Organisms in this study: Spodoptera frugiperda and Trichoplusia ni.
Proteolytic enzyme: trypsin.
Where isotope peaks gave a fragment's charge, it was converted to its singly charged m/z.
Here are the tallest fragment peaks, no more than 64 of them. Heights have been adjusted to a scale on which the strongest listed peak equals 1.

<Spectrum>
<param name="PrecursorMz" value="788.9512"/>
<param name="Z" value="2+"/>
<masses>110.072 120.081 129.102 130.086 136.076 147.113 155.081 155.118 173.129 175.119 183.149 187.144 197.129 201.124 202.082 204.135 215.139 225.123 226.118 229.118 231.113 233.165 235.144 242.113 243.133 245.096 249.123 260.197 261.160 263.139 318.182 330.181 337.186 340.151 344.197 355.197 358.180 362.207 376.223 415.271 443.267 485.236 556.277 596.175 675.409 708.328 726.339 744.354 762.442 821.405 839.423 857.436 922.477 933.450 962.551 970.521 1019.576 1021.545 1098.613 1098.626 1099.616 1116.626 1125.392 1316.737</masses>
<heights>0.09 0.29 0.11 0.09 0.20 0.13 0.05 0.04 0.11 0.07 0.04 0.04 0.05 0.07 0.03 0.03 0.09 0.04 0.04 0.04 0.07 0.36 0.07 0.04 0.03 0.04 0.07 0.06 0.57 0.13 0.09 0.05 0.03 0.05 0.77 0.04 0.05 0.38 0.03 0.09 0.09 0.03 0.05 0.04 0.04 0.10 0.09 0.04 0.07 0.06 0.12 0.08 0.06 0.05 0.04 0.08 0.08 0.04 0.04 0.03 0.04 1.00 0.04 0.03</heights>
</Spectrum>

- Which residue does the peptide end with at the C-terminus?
  Lysine [K].

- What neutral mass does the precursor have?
  From (m/z − 1.00728) × 2 we get 1575.888 Da.

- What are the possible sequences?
  IFTVPGSLSNSTIIK
Probability: 0.99

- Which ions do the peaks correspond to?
  120.081 -> immonium F; 129.102 -> y1-H2O; 130.086 -> y1-NH3; 147.113 -> y1; 155.081 -> int PG; 173.129 -> int TV-CO; 187.144 -> int TI-CO; 197.129 -> int VP; 201.124 -> int TV; 202.082 -> int SN; 215.139 -> int TI; 231.113 -> int FT-H2O; 233.165 -> a2; 242.113 -> int PGS; 249.123 -> int FT; 260.197 -> y2; 261.160 -> b2; 344.197 -> b3-H2O; 355.197 -> int TVPG; 362.207 -> b3; 443.267 -> b4-H2O; 556.277 -> int PGSLSN; 675.409 -> y6; 762.442 -> y7; 962.551 -> y9; 1019.576 -> y10; 1098.613 -> y11-H2O; 1099.616 -> y11-H2O isotope; 1116.626 -> y11; 1316.737 -> y13

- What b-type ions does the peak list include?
  b2 and b3.